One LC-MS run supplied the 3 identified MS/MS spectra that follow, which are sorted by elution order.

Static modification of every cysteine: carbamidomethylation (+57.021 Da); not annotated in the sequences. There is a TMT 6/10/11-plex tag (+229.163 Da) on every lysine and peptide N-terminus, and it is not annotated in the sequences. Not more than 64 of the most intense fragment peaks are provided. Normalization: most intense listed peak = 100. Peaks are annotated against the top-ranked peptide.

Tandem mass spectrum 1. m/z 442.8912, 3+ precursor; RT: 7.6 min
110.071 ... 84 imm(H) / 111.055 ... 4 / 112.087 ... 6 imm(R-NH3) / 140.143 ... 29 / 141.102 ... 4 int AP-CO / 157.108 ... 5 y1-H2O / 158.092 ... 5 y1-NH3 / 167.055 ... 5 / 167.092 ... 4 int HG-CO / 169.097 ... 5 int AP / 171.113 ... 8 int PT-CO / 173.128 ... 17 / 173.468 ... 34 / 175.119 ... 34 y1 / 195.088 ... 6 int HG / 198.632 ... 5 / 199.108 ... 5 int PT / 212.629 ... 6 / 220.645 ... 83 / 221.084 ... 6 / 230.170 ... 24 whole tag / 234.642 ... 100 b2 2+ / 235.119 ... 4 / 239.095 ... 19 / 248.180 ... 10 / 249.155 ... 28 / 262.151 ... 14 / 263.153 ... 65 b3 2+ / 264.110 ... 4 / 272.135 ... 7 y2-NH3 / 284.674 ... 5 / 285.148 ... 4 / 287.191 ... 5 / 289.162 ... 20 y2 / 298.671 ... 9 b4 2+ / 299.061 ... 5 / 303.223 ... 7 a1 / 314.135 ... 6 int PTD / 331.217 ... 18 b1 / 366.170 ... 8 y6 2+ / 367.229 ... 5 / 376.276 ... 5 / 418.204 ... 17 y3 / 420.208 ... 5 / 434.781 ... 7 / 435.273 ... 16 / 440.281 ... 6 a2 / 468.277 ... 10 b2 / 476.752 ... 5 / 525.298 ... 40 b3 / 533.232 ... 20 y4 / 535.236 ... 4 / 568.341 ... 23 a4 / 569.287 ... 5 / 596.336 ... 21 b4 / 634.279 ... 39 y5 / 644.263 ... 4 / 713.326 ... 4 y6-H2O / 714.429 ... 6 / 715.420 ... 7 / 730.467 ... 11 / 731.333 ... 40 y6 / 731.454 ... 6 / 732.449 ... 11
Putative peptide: THGAPTDENR (prob. 99%)

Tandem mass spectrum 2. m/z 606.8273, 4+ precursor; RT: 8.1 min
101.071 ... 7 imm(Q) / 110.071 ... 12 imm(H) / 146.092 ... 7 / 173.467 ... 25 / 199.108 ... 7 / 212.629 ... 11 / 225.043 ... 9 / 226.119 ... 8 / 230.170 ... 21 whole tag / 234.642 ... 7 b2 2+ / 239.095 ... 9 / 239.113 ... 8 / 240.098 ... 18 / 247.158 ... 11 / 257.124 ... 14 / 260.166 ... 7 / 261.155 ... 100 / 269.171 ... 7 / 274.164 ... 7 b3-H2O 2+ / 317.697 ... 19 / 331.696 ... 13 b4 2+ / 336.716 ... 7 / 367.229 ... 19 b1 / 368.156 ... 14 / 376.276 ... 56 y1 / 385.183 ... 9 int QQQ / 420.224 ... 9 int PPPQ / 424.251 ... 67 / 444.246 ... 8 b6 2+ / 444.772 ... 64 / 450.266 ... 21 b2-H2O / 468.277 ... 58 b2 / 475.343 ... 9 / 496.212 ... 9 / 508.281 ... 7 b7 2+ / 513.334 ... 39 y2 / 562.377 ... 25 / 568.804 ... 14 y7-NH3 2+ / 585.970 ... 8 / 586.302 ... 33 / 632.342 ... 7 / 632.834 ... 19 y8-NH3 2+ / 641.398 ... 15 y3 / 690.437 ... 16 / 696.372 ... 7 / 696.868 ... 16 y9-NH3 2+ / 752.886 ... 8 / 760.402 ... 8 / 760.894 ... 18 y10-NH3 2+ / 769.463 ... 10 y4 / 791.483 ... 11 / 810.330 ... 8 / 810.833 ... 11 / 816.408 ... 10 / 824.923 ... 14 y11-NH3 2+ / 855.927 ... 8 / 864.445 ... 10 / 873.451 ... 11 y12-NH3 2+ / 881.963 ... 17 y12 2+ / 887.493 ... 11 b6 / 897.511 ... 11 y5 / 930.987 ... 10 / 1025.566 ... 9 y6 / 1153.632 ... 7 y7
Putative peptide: HTPPPQQQQQQQQQHK (prob. 99%)

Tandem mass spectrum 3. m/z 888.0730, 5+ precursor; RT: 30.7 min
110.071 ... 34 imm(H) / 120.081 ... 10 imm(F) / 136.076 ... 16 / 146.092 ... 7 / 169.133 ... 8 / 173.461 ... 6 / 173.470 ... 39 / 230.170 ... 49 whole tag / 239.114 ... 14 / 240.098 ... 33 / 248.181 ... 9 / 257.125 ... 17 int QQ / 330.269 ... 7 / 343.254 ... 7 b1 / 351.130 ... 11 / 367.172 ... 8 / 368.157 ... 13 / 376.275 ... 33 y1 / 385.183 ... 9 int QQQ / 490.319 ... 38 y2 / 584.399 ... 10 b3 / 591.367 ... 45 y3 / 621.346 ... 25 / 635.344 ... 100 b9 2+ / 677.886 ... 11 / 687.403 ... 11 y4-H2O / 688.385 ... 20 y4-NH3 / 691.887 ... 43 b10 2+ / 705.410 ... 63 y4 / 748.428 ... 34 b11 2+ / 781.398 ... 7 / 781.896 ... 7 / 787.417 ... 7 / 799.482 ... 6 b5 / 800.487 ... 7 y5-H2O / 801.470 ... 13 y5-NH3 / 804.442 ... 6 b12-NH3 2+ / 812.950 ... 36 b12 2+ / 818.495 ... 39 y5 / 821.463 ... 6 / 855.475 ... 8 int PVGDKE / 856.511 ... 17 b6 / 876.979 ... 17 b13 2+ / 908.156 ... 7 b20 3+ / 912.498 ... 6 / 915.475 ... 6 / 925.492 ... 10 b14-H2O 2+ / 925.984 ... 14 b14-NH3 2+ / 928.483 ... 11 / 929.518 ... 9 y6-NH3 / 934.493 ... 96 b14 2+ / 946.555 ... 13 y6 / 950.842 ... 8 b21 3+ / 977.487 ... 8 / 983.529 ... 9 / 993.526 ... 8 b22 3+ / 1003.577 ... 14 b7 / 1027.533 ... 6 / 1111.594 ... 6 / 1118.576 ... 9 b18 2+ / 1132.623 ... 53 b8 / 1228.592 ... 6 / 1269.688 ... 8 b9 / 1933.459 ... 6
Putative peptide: LLQSQGFEHILEQDPVGDKEQQQQQQQLNTNK (prob. 99%)

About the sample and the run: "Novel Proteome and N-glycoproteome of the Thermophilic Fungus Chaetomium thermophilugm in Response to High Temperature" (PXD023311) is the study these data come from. The sample was obtained from Thermochaetoides thermophila. The proteins underwent trypsin digestion. MS2 spectra: HCD, acquired on Q Exactive Plus.